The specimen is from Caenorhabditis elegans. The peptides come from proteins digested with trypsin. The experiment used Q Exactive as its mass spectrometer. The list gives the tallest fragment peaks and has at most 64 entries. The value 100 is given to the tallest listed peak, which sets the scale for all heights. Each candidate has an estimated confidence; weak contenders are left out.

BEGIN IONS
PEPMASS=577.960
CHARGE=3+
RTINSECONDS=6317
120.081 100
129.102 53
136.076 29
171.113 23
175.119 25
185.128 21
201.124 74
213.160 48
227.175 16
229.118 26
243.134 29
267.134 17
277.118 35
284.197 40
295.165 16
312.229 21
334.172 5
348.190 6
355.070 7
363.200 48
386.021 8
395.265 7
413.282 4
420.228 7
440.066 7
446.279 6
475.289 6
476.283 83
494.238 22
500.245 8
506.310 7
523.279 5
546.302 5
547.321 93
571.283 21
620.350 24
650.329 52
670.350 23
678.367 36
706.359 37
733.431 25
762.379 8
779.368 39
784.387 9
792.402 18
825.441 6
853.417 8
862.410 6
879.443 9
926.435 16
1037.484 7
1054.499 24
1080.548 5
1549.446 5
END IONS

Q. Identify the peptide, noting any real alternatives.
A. KVFAMEFSNMALTSR
Certainty: very high, 99%

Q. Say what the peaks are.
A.
Imm-F 120.081
y5 547.321
y4 476.283
y3 363.200
b14(2+) 779.368
b6 706.359
y6 678.367
internal EF 277.118
y1 175.119
b9 1054.499
internal AL 185.128
y7 792.402
y8 879.443
b7 853.417
b9-NH3 1037.484
y8-NH3 862.410
b4 446.279

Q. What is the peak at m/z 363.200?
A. m/z 363.200, ion y3, the last 3 residues (TSR), charge 1+.

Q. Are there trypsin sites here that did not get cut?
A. Missed after K1; count 1.

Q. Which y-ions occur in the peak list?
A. y1, y3, y4, y5, y6, y7 and y8.